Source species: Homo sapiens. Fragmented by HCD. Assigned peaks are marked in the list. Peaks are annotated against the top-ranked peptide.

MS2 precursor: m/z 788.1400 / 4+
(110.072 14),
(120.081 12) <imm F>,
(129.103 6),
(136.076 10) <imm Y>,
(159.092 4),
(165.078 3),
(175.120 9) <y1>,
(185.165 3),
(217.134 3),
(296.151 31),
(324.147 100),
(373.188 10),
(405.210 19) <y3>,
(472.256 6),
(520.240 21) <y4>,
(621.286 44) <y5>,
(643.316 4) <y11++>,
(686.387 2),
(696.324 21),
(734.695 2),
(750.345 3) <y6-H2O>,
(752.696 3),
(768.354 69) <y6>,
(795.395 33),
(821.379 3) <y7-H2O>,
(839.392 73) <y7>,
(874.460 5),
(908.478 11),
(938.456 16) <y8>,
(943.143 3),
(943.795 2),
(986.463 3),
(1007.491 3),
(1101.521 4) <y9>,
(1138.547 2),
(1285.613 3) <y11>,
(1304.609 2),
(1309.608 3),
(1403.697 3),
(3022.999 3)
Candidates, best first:
1. [Gln->pyro-Glu]-QQGRVEILANDQGNRTTPSYVAFTDTER 90%
Molecular formula: C133H209N41O48
Matched intensity: 51%
Backbone bonds with an ion: 9 of 27
Observed mass: 3148.531 Da